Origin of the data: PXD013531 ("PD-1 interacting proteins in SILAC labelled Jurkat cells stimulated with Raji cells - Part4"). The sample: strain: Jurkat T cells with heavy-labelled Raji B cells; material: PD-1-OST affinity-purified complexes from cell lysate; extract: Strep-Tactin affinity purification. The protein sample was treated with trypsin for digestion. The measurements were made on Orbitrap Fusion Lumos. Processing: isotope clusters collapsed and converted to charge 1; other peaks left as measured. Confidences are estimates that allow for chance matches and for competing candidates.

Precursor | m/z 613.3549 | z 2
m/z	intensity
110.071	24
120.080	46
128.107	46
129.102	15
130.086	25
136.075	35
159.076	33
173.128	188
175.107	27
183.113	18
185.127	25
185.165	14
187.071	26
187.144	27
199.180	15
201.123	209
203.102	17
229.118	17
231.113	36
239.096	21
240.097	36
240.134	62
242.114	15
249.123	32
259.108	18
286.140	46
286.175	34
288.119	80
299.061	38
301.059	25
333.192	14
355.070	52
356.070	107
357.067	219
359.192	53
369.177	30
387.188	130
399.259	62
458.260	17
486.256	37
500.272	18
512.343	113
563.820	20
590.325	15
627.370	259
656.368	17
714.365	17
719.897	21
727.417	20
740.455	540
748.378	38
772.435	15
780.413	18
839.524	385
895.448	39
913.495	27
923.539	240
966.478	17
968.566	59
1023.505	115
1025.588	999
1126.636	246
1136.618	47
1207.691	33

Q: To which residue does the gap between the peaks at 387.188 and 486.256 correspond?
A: The gap is 99.068, which matches valine (V), residue mass 99.068.

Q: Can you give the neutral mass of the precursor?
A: With 1.00728 as the proton mass, (m/z − 1.00728) × 2 = 1224.695 Da.

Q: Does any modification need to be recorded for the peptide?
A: Yes, namely a heavy SILAC label on R11.

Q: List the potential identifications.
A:
- VTGEVLDILTR(+10.01), 99%

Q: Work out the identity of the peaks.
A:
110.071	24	n/a
120.080	46	n/a
128.107	46	n/a
129.102	15	n/a
130.086	25	n/a
136.075	35	n/a
159.076	33	int(TG)
173.128	188	a2+
175.107	27	n/a
183.113	18	b2-H2O+
185.127	25	y1+
185.165	14	n/a
187.071	26	int(GE)
187.144	27	n/a
199.180	15	n/a
201.123	209	b2+
203.102	17	n/a
229.118	17	int(EV)
231.113	36	n/a
239.096	21	n/a
240.097	36	n/a
240.134	62	b3-H2O+
242.114	15	n/a
249.123	32	n/a
259.108	18	n/a
286.140	46	int(GEV)
286.175	34	y2+
288.119	80	int(TGE)
299.061	38	n/a
301.059	25	n/a
333.192	14	n/a
355.070	52	n/a
356.070	107	n/a
357.067	219	n/a
359.192	53	a4+
369.177	30	b4-H2O+
387.188	130	b4+
399.259	62	y3+
458.260	17	a5+
486.256	37	b5+
500.272	18	n/a
512.343	113	y4+
563.820	20	y10++
590.325	15	n/a
627.370	259	y5+
656.368	17	n/a
714.365	17	b7+
719.897	21	n/a
727.417	20	n/a
740.455	540	y6+
748.378	38	n/a
772.435	15	n/a
780.413	18	n/a
839.524	385	y7+
895.448	39	n/a
913.495	27	n/a
923.539	240	n/a
966.478	17	n/a
968.566	59	y8+
1023.505	115	n/a
1025.588	999	y9+
1126.636	246	y10+
1136.618	47	n/a
1207.691	33	n/a

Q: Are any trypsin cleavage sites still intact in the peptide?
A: It has none.